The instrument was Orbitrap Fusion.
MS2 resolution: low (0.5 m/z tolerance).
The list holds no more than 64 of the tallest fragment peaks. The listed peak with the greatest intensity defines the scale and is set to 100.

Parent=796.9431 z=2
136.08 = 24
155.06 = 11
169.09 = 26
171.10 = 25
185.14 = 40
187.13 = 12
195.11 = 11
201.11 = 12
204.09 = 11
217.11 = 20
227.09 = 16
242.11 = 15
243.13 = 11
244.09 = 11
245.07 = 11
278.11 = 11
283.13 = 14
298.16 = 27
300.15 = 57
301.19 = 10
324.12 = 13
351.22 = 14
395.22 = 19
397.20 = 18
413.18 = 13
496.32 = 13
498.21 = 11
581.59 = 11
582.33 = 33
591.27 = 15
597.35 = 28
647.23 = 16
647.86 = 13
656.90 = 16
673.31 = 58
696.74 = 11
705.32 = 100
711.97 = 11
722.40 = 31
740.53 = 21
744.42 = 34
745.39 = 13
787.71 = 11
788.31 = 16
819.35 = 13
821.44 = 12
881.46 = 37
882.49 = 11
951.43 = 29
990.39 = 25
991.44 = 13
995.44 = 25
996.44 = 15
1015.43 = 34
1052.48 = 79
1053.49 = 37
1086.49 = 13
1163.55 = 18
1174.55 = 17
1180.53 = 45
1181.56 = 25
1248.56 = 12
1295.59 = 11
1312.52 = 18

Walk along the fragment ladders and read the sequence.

Precursor record: m/z 796.9431 | charge 2+ | neutral mass 1591.872 Da.

y ladder, starting at 19.018 for water plus a proton, read from the C-terminus:
y 185.14: +166.12 = unidentified residues
y 298.16: +113.02 = L/I
y 397.20: +99.04 = V
y 496.32: +99.12 = V
y 597.35: +101.03 = T
y 744.42: +147.07 = F
y 881.46: +137.04 = H
y 995.44: +113.98 = N
y 1052.48: +57.04 = G
y 1180.53: +128.05 = K/Q
From the end of the y ladder to the whole peptide (MH+): 412.35 = unidentified residues

b ions in order from the N-terminus, measured from a proton (1.007):
b2 171.10: +170.09 = perhaps A + V, or G + L/I (order unknown)
b3 300.15: +129.05 = E
b4 413.18: +113.03 = L/I
b 1295.59: +882.41 = unidentified residues
Interval from the last b ion to the full peptide (MH+ less H2O): 279.28 = unidentified residues

What the steps support is {170.09}EL(K/Q)GNHFTVVL{166.12}; they leave the rest open. Each L may be isoleucine.

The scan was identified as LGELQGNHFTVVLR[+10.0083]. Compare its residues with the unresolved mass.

170.09 = LG (calculated 170.106)
166.12 = R[+10.0083] (calculated 166.109)
Calculated mass 1591.871 Da; observed 1591.872 Da.

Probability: 99%
Assignments: b2 at 171.10, y1 at 185.14, y2 at 298.16, b3 at 300.15, b4-H2O at 395.22, y3 at 397.20, b4 at 413.18, y4 at 496.32, y8(2+) at 498.21, y5 at 597.35, y11(2+) at 647.23, b13(2+) at 705.32, y12(2+) at 711.97, y13(2+) at 740.53, y6 at 744.42, y6 isotope at 745.39, y7 at 881.46, y7 isotope at 882.49, y8 at 995.44, y9 at 1052.48, y9 isotope at 1053.49, y10-NH3 at 1163.55, y10 at 1180.53, y10 isotope at 1181.56, b12 at 1295.59